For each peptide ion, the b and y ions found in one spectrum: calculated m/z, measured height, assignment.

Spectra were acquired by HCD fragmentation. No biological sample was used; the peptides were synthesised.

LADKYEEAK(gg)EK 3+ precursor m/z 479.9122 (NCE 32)
[147.113, 12](y1) [185.128, 19](b2) [276.155, 13](y2) [295.169, 1](y4++) [300.155, 2](b3) [428.250, 2](b4) [518.293, 36](y3) [569.791, 37](y8++) [589.330, 39](y4) [591.314, 3](b5)
[627.304, 41](y9++) [662.823, 100](y10++) [718.373, 34](y5) [720.356, 9](b6) [847.416, 52](y6) [849.399, 7](b7) [920.436, 3](b8) [1010.479, 71](y7) [1138.574, 4](y8)

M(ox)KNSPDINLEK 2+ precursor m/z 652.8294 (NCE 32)
[147.113, 33](y1) [276.138, 43](b2) [345.150, 2](b6++) [389.239, 18](y3) [390.181, 27](b3) [414.727, 1](y7++) [458.243, 2](y8++) [458.713, 10](b8++) [477.213, 20](b4) [503.282, 33](y4)
[515.255, 5](b9++) [579.312, 14](y10++) [616.366, 32](y5) [689.292, 11](b6) [731.393, 7](y6) [802.376, 11](b7) [828.446, 83](y7) [915.478, 65](y8) [1029.503, 100](b9) [1157.616, 8](y10)
[1158.546, 8](b10)

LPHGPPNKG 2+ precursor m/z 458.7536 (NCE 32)
[204.134, 37](y2) [211.144, 9](b2) [348.203, 30](b3) [353.685, 100](y7++) [402.212, 34](y8++) [415.230, 12](y4) [502.277, 13](b5) [512.283, 59](y5) [569.304, 65](y6) [706.363, 48](y7)
[713.373, 12](b7) [803.416, 11](y8)

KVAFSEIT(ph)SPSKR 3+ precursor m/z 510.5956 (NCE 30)
[175.119, 20](y1) [228.171, 16](b2) [244.153, 24](y4++) [287.669, 18](y5++) [299.208, 6](b3) [303.214, 4](y2) [390.246, 10](y3) [446.276, 6](b4) [487.299, 100](y4) [533.308, 10](b5)
[542.755, 8](y9++) [574.331, 37](y5) [616.290, 8](y10++) [651.808, 22](y11++) [662.351, 75](b6) [701.342, 10](y12++) [755.345, 4](y6) [775.435, 8](b7)

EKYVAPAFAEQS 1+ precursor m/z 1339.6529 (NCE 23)
[434.188, 1](y4) [520.277, 1](b4) [581.257, 2](y5) [591.314, 5](b5) [688.366, 2](b6) [749.346, 100](y7) [759.404, 9](b7) [820.384, 38](y8) [906.472, 18](b8) [919.452, 6](y9)
[977.509, 20](b9) [1082.515, 11](y10) [1106.552, 21](b10) [1210.610, 3](y11) [1234.610, 27](b11)

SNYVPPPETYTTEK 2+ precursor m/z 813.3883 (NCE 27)
[202.082, 26](b2) [365.146, 66](b3) [464.214, 12](b4) [484.732, 2](y8++) [533.259, 9](y9++) [581.785, 49](y10++) [631.319, 2](y11++) [968.457, 5](y8) [1065.510, 8](y9) [1162.563, 100](y10)
[1261.631, 3](y11)

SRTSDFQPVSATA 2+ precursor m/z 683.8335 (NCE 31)
[191.103, 34](y2) [262.140, 3](y3) [347.661, 4](b6++) [349.172, 4](y4) [411.691, 16](b7++) [460.217, 18](b8++) [509.751, 6](b9++) [545.293, 18](y6) [547.247, 12](b5) [553.267, 6](b10++)
[588.786, 3](b11++) [639.310, 4](b12++) [694.315, 10](b6) [822.374, 100](b7) [1018.495, 26](b9) [1105.527, 9](b10) [1176.564, 13](b11)

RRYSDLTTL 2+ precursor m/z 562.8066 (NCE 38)
[132.102, 6](y1) [233.150, 13](y2) [282.156, 3](b4++) [313.210, 2](b2) [339.670, 100](b5++) [396.212, 6](b6++) [446.735, 8](b7++) [484.756, 1](y8++) [497.259, 6](b8++) [563.305, 29](b4)
[678.332, 5](b5) [791.416, 2](b6)

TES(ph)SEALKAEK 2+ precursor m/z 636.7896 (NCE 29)
[147.113, 70](y1) [231.098, 100](b2) [276.155, 25](y2) [347.193, 76](y3) [398.096, 36](b3) [475.287, 62](y4) [521.744, 54](y9++) [659.409, 79](y6) [685.208, 11](b6) [788.451, 36](y7)
[875.483, 71](y8) [997.424, 18](b9) [1042.482, 66](y9) [1126.466, 27](b10)

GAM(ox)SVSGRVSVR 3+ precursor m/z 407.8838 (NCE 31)
[129.066, 10](b2) [175.119, 12](y1) [276.101, 3](b3) [337.209, 6](y6++) [361.219, 3](y3) [380.725, 33](y7++) [430.259, 23](y8++) [460.288, 4](y4) [473.775, 100](y9++) [547.293, 25](y10++)
[760.442, 1](y7)

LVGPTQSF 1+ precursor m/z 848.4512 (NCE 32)
[166.086, 18](y1) [213.160, 7](b2) [253.118, 6](y2) [270.181, 8](b3) [381.177, 31](y3) [468.282, 8](b5) [482.225, 7](y4) [579.277, 64](y5) [596.340, 12](b6) [636.299, 100](y6)
[735.367, 7](y7)